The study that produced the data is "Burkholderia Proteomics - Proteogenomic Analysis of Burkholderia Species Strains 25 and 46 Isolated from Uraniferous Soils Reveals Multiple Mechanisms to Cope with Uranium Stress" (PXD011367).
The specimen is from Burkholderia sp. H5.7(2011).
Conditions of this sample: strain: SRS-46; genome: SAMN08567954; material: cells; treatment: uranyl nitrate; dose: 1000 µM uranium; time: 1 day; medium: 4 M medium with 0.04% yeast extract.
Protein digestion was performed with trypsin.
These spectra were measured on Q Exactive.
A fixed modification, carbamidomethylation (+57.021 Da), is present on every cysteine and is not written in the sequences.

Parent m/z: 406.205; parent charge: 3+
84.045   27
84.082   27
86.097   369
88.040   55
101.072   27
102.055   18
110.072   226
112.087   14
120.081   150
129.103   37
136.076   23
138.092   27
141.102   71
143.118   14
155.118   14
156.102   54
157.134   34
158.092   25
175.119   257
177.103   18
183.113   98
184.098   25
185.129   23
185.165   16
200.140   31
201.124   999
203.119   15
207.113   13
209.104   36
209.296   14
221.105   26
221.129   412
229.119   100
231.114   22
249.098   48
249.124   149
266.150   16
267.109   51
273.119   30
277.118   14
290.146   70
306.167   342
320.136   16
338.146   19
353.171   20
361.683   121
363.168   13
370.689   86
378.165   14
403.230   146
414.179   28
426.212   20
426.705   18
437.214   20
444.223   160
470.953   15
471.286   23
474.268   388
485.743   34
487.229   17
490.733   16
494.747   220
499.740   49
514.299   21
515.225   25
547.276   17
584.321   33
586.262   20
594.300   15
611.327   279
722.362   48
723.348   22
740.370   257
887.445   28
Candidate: DLTFEHAIDR
Match confidence: firm, 99%
PTMs: none
Molecular formula: C53H81N15O18
Matched intensity: 87%
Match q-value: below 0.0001
From protein: Hcp1 family type VI secretion system effector (WL73_00365, A0A108J9Z5)
Residues: 55-64
Measured neutral mass: 1215.593 Da
Order not fixed by the main ion series: D1-L2
Peak identities: 201.124 a2, 221.129 internal-TF-CO, 474.268 y4, 86.097 Imm-L/I, 306.167 y5++, 611.327 y5, 740.370 y6, 175.119 y1, 110.072 Imm-H, 494.747 y8++, 444.223 y7++, 120.081 Imm-F, 249.124 internal-TF, 403.230 y3, 361.683 y6-H2O++, 229.119 b2, 370.689 y6++, 290.146 y2, 88.040 a1, 267.109 internal-EH, 722.362 y6-H2O, 249.098 internal-EH-H2O, 209.104 internal-HA, 485.743 y8-H2O++, 157.134 internal-AI-CO, 273.119 y2-NH3, 887.445 y7, 414.179 internal-FEH, 84.045 Imm-E-H2O, 158.092 y1-NH3, 515.225 internal-TFEH, 185.129 internal-AI, 231.114 internal-TF-H2O, 723.348 y6-NH3, 437.214 internal-HAID, 338.146 internal-EHA, 102.055 Imm-E, 320.136 internal-EHA-H2O, 594.300 y5-NH3, 112.087 Imm-R-NH3, 378.165 internal-TFE, 277.118 internal-FE, 363.168 b6-H2O++